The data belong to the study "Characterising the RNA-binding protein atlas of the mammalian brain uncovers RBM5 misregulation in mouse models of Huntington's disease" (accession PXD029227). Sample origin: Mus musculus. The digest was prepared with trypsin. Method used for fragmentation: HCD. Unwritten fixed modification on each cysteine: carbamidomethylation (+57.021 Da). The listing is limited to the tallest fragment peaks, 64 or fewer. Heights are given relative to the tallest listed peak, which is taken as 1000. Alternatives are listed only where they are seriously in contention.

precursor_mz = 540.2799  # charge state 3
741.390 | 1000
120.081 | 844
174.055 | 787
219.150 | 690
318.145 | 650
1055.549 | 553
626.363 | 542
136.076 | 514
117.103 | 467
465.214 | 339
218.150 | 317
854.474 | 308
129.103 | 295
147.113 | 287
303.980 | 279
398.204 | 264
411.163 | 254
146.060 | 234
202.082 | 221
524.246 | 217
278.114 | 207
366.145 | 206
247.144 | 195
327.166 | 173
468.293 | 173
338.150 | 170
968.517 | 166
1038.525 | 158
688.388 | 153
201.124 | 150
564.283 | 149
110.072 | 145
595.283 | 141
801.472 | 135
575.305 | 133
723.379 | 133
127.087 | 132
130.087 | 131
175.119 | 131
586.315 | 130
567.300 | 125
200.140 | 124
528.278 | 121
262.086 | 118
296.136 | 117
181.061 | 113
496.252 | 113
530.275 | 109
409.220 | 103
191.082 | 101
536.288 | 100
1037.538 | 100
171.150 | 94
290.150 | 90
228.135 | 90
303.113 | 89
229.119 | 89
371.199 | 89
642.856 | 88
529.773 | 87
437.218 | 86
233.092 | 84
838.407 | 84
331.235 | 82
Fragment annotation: 147.113 is y1, 218.150 is y2, 331.235 is y3, 468.293 is y4, 626.363 is y6, 741.390 is y7, 371.199 is y7++, 854.474 is y8, 968.517 is y9, 1055.549 is y10, 528.278 is y10++, 318.145 is b2, 465.214 is b3, 564.283 is b4, 129.103 is y1-H2O, 130.087 is y1-NH3, 200.140 is y2-H2O, 201.124 is y2-NH3, 723.379 is y7-H2O, 1037.538 is y10-H2O, 1038.525 is y10-NH3, 290.150 is a2, 437.218 is a3, 536.288 is a4, 202.082 is internal-SN, 219.150 is internal-FV-CO, 228.135 is internal-NI, 229.119 is internal-ID, 247.144 is internal-FV, 296.136 is internal-GTH, 338.150 is internal-W(+31.99)F-CO, 366.145 is internal-W(+31.99)F, 409.220 is internal-GTHI, 411.163 is internal-DGTH, 110.072 is H immonium, 120.081 is F immonium
Best candidate: VW(+31.99)FVSNIDGTHIAK - very likely
Matched intensity: 64%
Observed mass: 1617.818 Da